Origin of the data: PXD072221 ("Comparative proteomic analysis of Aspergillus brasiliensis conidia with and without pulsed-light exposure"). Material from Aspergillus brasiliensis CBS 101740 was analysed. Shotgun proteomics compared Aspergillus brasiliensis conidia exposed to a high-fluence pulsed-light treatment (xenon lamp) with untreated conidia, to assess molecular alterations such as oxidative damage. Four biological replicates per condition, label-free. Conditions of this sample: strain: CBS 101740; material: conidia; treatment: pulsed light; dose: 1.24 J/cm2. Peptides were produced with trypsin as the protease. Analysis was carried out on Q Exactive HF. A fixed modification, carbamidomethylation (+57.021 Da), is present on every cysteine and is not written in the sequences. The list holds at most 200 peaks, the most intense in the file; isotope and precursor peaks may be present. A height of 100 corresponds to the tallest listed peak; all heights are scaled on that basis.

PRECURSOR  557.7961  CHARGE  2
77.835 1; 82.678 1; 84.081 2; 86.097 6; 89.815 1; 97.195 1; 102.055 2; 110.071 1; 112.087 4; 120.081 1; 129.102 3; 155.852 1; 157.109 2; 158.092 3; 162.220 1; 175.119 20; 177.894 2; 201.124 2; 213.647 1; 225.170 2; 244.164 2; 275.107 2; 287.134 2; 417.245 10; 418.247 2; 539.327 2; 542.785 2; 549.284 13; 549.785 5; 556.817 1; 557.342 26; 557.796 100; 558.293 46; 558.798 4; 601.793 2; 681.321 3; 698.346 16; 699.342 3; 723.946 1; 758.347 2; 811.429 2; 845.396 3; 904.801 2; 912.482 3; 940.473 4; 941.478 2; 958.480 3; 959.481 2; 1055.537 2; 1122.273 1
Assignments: immonium L/I = 86.097 | immonium E = 102.055 | immonium R-NH3 = 112.087 | y1-H2O = 157.109 | y1-NH3 = 158.092 | y1 = 175.119 | internal LS = 201.124 | y2-NH3 = 287.134 | y3 = 417.245 | y3 isotope = 418.247 | precursor-NH3++ = 549.284 | precursor-NH3++ isotope = 549.785 | precursor++ = 557.796 | precursor++ isotope = 558.293 | precursor++ 2nd isotope = 558.798 | b6-NH3 = 681.321 | b6 = 698.346 | b7 = 811.429 | y7 = 845.396 | a8 = 912.482 | b8 = 940.473 | b8 isotope = 941.478 | y8 = 958.480 | y8 isotope = 959.481
Best hit: RLSPEDIER
Match confidence: 99%
Lower-ranked matches: nothing close
Calculated monoisotopic mass: 1113.5778 Da | Share of listed intensity explained: 79% | Bond coverage: 5 of 8 | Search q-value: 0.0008